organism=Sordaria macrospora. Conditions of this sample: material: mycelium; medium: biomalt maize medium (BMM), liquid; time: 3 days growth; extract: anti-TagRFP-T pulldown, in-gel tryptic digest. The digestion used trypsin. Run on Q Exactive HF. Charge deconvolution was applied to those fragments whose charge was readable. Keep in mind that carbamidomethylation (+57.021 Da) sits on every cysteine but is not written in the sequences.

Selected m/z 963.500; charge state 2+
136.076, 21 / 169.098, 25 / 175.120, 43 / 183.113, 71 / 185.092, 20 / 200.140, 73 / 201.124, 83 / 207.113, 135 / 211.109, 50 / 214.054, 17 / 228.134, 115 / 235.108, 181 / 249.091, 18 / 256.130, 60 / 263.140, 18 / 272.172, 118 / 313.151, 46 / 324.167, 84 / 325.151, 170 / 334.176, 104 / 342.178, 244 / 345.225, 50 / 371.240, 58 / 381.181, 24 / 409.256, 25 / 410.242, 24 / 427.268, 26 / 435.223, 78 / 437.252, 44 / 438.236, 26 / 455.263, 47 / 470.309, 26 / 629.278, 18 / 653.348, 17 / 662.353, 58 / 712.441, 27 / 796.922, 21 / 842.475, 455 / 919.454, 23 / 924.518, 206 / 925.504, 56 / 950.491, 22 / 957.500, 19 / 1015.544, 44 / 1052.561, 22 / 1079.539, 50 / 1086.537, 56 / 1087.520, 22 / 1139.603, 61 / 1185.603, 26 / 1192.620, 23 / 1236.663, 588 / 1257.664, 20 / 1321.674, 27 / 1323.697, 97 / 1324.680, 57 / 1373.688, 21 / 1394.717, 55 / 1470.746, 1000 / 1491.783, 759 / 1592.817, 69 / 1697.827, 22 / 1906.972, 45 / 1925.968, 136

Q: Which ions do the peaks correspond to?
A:
- 175.120: y1+ +R
- 272.172: y2+ +P
- 371.240: y3+ +V
- 470.309: y4+ +V
- 712.441: y6+ +EI
- 924.518: y8+ +PD
- 1052.561: y9+ +Q
- 1139.603: y10+ +S
- 1236.663: y11+ +P
- 1323.697: y12+ +S
- 662.353: y12++
- 1394.717: y13+ +A
- 1491.783: y14+ +P
- 1592.817: y15+ +T
- 796.922: y15++
- 235.108: b2+ +SF
- 334.176: b3+ +V
- 435.223: b4+ +T
- 653.348: y12-H2O++
- 207.113: a2+
- 169.098: int PA
- 183.113: int VT-H2O
- 185.092: int SP
- 201.124: int VT
- 256.130: int PAS
- 313.151: int PSQ

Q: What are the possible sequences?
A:
1. SFVTPASPSQPDEIVVPR (confidence 99%)

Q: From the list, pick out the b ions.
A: b2, b3 and b4.

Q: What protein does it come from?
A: Cytochrome P450 (SMACR_06992, A0A8S8ZG74), residues 88 to 105.

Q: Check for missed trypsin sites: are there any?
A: No, none.